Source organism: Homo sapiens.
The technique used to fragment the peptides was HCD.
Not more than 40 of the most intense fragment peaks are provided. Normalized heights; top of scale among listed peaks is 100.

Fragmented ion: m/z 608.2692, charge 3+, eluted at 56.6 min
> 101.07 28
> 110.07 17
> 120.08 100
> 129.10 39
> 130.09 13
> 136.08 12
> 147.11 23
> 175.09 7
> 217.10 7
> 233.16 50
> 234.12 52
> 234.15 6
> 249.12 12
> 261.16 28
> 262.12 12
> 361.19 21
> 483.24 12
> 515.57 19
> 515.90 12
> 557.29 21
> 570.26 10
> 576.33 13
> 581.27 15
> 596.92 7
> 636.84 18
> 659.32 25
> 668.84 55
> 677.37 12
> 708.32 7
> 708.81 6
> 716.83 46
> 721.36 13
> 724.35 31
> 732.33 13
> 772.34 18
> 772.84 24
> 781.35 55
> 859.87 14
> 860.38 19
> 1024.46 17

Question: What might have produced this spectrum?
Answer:
* NFEDVGHSTDAREMSK (90%)

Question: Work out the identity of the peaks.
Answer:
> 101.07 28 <?>
> 110.07 17 <Imm-H>
> 120.08 100 <Imm-F>
> 129.10 39 <y1-H2O>
> 130.09 13 <y1-NH3>
> 136.08 12 <?>
> 147.11 23 <y1>
> 175.09 7 <?>
> 217.10 7 <?>
> 233.16 50 <?>
> 234.12 52 <a2>
> 234.15 6 <y2>
> 249.12 12 <?>
> 261.16 28 <?>
> 262.12 12 <b2>
> 361.19 21 <y6++>
> 483.24 12 <?>
> 515.57 19 <?>
> 515.90 12 <?>
> 557.29 21 <?>
> 570.26 10 <y15+++>
> 576.33 13 <?>
> 581.27 15 <y10++>
> 596.92 7 <?>
> 636.84 18 <?>
> 659.32 25 <y12++>
> 668.84 55 <?>
> 677.37 12 <?>
> 708.32 7 <y13-NH3++>
> 708.81 6 <?>
> 716.83 46 <y13++>
> 721.36 13 <y6>
> 724.35 31 <?>
> 732.33 13 <?>
> 772.34 18 <y14-H2O++>
> 772.84 24 <y14-NH3++>
> 781.35 55 <y14++>
> 859.87 14 <?>
> 860.38 19 <?>
> 1024.46 17 <y9>